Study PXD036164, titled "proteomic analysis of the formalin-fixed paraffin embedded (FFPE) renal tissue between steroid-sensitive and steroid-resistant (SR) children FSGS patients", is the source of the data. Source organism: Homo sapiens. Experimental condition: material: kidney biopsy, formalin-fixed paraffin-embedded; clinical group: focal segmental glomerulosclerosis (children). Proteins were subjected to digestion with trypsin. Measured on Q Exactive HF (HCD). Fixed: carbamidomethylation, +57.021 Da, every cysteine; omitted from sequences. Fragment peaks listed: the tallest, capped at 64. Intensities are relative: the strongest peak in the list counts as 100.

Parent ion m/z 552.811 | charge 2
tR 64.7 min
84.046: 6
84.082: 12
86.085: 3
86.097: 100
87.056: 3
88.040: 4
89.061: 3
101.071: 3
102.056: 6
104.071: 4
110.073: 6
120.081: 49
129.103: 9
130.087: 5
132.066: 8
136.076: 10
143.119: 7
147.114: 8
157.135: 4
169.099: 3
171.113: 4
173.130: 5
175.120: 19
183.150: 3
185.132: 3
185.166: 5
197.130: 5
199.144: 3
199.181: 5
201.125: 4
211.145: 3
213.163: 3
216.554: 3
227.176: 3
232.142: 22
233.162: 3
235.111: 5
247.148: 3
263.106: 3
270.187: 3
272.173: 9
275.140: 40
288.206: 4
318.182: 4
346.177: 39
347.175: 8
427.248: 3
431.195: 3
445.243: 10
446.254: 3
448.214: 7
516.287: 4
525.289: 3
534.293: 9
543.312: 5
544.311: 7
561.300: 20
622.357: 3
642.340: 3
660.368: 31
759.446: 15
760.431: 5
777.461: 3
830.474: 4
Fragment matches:
86.10 imm L/I
120.08 imm F
275.14 b2
346.18 b3
660.37 y6
232.14 y2
561.30 y5
175.12 y1
759.45 y7
445.24 b4
143.12 internal-AV-CO
544.31 b5
448.21 y4
830.47 y8
318.18 a3
171.11 internal-AV
88.04 imm D
247.15 a2
431.20 y4-NH3
199.14 internal-VV
Top hit: [Formyl]-VFAVVITDGR, 90%
Modified residues: formylation on the N-terminus
Monoisotopic mass: 1103.5975 Da
Bonds covered: 7 of 9
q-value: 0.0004
Protein: Collagen alpha-2(VI) chain (COL6A2, P12110)
Protein positions: 725-734
Taxon: Homo sapiens
Residues whose order the peaks leave open: V1-F2, T7-D8